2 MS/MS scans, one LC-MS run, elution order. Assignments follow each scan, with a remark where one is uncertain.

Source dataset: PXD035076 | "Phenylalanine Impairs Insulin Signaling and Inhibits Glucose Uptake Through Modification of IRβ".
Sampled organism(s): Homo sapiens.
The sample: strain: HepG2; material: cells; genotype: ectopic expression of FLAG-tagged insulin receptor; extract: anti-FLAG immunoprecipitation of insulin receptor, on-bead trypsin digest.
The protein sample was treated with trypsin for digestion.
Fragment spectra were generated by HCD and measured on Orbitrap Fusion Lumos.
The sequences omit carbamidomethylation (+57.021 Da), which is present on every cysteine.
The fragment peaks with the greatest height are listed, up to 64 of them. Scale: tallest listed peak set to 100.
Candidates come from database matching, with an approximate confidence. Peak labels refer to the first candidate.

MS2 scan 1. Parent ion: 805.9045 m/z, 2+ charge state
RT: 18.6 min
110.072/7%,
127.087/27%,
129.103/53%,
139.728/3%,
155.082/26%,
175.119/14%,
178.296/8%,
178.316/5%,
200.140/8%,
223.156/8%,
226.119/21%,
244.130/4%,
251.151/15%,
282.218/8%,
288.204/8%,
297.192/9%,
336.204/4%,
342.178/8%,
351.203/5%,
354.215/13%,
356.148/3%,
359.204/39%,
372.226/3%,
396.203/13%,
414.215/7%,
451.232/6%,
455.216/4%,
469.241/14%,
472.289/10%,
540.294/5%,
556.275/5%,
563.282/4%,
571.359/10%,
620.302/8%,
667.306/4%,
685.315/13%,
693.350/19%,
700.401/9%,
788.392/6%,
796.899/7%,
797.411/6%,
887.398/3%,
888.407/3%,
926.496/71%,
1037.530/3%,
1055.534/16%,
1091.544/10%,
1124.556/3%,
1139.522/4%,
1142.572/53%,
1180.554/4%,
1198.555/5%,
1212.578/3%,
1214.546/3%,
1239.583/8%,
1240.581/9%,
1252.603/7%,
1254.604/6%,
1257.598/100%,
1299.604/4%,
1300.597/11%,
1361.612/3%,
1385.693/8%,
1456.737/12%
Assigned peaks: 175.12 is y1 +R | 359.20 is y3 +PS | 472.29 is y4 +I | 571.36 is y5 +V | 700.40 is y6 +E | 926.50 is y8 +PE | 1055.53 is y9 +E | 1142.57 is y10 +S | 1257.60 is y11 +N(+0.98) | 1385.69 is y12 +K | 693.35 is y12²⁺ | 1456.74 is y13 +A | 155.08 is b2 +GP | 226.12 is b3 +A | 354.22 is b4 +K | 469.24 is b5 +N(+0.98) | 556.28 is b6 +S | 685.32 is b7 +E | 1139.52 is b11 | 1252.60 is b12 +I | 342.18 is y3-NH3 | 1037.53 is y9-H2O | 1124.56 is y10-H2O | 1239.58 is y11-H2O | 1240.58 is y11-NH3 | 620.30 is y11-H2O²⁺ | 336.20 is b4-H2O | 451.23 is b5-H2O | 667.31 is b7-H2O | 127.09 is a2 | 796.90 is precursor-H2O²⁺ | 200.14 is int AK | 244.13 is int KN(+0.98) | 297.19 is int PAK | 356.15 is int EPE | 455.22 is int PEEV
Peptide: GPAKN(+0.98)SEPEEVIPSR, probability 99%
Measured neutral mass: 1609.794 Da

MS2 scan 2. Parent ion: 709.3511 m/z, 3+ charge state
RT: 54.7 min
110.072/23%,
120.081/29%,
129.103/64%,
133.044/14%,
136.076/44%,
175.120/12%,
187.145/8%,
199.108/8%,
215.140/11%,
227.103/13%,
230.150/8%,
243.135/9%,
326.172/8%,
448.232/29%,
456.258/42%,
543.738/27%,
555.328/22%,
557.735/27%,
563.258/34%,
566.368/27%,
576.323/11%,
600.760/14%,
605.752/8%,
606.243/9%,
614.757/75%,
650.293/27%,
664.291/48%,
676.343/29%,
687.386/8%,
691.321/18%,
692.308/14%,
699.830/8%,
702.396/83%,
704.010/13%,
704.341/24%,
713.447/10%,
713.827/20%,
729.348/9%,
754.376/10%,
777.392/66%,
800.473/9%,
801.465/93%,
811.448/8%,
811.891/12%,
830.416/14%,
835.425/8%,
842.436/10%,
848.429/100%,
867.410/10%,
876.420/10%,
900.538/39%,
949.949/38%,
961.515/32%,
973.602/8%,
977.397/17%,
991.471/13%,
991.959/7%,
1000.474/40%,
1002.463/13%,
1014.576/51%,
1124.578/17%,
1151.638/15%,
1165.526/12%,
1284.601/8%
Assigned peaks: 175.12 is y1 +R | 448.23 is y3 +WS | 563.26 is y4 +D | 676.34 is y5 +I | 777.39 is y6 +T | 848.43 is y7 +A | 961.52 is y8 +L | 1124.58 is y9 +Y | 1284.60 is y10 +C | 243.14 is b2 +IE | 729.35 is b6 | 842.44 is b7 +L | 1002.46 is b8 +C | 1165.53 is b9 +Y | 830.42 is y7-H2O | 215.14 is a2 | 133.04 is imm C(cam) | 136.08 is imm Y
Peptide: IEKNN(+0.98)ELCYLATIDWSR, probability 50%; alternatively IEKN(+0.98)NELCYLATIDWSR, probability 45%
The fragments leave the site open.
Measured neutral mass: 2125.031 Da